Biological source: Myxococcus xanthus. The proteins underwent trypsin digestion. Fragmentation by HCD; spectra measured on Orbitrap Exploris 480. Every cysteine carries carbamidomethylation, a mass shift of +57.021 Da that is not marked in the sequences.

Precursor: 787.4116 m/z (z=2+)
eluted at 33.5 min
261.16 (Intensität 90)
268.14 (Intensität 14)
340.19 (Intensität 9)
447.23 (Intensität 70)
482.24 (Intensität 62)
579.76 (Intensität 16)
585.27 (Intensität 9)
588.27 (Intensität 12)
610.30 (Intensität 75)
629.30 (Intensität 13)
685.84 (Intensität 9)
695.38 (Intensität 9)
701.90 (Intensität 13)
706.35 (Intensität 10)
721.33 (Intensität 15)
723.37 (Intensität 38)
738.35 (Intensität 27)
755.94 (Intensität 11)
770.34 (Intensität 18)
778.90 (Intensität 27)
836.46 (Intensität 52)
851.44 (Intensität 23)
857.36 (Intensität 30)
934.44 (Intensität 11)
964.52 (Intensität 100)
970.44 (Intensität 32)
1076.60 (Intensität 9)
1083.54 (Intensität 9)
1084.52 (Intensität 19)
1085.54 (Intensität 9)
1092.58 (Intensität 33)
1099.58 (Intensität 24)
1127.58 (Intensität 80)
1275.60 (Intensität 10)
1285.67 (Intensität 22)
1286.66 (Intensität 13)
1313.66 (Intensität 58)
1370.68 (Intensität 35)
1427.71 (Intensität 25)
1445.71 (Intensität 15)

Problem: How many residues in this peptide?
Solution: A total of 13 residues.

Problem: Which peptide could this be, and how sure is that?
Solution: (pyro)-QRVDQLLQYWGGK
Reliability: very strong, 99%
Runners-up: -

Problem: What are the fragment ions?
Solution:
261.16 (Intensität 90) y3
268.14 (Intensität 14) b2
340.19 (Intensität 9) ?
447.23 (Intensität 70) y4
482.24 (Intensität 62) b4
579.76 (Intensität 16) ?
585.27 (Intensität 9) ?
588.27 (Intensität 12) ?
610.30 (Intensität 75) b5
629.30 (Intensität 13) ?
685.84 (Intensität 9) b11++
695.38 (Intensität 9) a6
701.90 (Intensität 13) ?
706.35 (Intensität 10) b6-NH3
721.33 (Intensität 15) y6-NH3
723.37 (Intensität 38) b6
738.35 (Intensität 27) y6
755.94 (Intensität 11) ?
770.34 (Intensität 18) ?
778.90 (Intensität 27) precursor-NH3++
836.46 (Intensität 52) b7
851.44 (Intensität 23) y7
857.36 (Intensität 30) ?
934.44 (Intensität 11) ?
964.52 (Intensität 100) b8
970.44 (Intensität 32) ?
1076.60 (Intensität 9) ?
1083.54 (Intensität 9) ?
1084.52 (Intensität 19) ?
1085.54 (Intensität 9) ?
1092.58 (Intensität 33) y9
1099.58 (Intensität 24) a9
1127.58 (Intensität 80) b9
1275.60 (Intensität 10) ?
1285.67 (Intensität 22) a10
1286.66 (Intensität 13) ?
1313.66 (Intensität 58) b10
1370.68 (Intensität 35) b11
1427.71 (Intensität 25) b12
1445.71 (Intensität 15) ?

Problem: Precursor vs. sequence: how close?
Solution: Computed m/z 787.4097, giving +2.4 ppm error.

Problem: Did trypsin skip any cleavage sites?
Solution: The peptide has 1, after R2.

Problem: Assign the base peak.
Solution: That peak, m/z 964.52, is b8: the first 8 residues (QRVDQLLQ), charge 1+.

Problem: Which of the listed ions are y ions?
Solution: y3, y4, y6, y7 and y9.